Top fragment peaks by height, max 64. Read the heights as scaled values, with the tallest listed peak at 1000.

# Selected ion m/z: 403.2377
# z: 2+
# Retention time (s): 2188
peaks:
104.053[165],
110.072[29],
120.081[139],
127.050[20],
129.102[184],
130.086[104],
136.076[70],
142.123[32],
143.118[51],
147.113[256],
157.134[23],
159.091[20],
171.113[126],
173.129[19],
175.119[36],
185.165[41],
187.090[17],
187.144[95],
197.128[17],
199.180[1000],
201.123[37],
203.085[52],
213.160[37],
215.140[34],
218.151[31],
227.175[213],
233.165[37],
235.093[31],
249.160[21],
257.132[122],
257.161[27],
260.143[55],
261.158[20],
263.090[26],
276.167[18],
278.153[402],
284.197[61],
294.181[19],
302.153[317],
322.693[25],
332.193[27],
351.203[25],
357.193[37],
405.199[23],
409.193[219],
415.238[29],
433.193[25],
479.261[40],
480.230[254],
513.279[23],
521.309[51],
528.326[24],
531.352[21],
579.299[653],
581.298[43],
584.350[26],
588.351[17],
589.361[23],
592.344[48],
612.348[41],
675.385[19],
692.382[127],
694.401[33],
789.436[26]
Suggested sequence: LIVAMMK
How sure: almost certain
Modifications: none
Formula: C36H68N8O8S2
Precursor error: +0.9 ppm
Matched intensity: 76%
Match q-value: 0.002
From protein: Annexin A5 (Anxa5, P48036)
Species: Mus musculus
Observed mass: 804.461 Da
Order not fixed by the main ion series: none
Matched peaks: immonium M at 104.05 | y1-H2O at 129.10 | y1-NH3 at 130.09 | VA-CO internal at 143.12 | y1 at 147.11 | VA internal at 171.11 | IV-CO internal at 185.17 | a2 at 199.18 | AM internal at 203.09 | IV internal at 213.16 | b2 at 227.18 | MM-CO internal at 235.09 | y2-H2O at 260.14 | MM internal at 263.09 | y2 at 278.15 | IVA internal at 284.20 | VAM internal at 302.15 | y3 at 409.19 | IVAM internal at 415.24 | VAMM internal at 433.19 | y4 at 480.23 | b5 at 528.33 | y5 at 579.30 | y6 at 692.38

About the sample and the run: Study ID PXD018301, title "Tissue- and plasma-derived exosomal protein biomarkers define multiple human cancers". Organisms in this study: Homo sapiens and Mus musculus. The enzyme used for digestion was trypsin. Fragmented using HCD.